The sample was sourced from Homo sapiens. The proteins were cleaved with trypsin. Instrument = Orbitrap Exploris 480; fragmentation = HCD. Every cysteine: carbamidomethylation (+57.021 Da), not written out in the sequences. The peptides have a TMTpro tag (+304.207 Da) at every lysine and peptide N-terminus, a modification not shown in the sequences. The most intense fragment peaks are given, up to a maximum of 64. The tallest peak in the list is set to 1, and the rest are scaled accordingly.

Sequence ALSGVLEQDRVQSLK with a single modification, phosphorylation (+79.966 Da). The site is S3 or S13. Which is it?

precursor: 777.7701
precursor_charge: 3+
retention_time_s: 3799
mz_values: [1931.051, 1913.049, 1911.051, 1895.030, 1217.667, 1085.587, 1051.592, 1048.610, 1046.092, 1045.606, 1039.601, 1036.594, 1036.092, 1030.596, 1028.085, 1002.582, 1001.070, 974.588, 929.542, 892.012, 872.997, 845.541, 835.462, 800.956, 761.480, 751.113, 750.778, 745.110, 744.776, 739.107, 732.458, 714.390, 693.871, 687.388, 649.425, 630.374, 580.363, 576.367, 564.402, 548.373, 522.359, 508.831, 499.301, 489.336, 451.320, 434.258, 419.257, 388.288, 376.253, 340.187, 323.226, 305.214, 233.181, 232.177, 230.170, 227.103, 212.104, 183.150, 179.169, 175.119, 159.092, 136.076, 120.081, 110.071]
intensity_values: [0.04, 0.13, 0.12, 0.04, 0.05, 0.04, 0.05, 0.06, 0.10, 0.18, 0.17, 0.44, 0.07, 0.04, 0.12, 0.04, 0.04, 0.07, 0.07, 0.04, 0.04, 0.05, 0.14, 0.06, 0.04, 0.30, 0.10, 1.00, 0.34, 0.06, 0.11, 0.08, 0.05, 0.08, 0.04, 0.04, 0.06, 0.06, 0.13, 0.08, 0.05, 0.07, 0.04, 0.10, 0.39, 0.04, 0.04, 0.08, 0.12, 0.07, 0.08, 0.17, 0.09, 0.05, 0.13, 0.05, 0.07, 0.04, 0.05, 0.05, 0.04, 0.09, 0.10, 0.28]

Site = S13; peptide = ALSGVLEQDRVQS(ph)LK. Checked against b10++ at 687.388, b5 at 732.458 and b7 at 974.588: S13 fits, no fit for S3.

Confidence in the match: secure, 99%
Identified fragments:
- 305.214: intact tag
- 376.253: b1
- 451.320: y1
- 489.336: b2
- 508.831: y6-H3PO4++
- 548.373: a3
- 564.402: y2
- 576.367: b3
- 630.374: y8-H3PO4++
- 687.388: b10++
- 732.458: b5
- 745.110: p-H3PO4+++
- 761.480: y4-H3PO4
- 800.956: b12++
- 835.462: b13-H3PO4++
- 845.541: b6
- 872.997: y13-H3PO4++
- 892.012: b14-H3PO4++
- 929.542: y14-H3PO4++
- 974.588: b7
- 1217.667: b9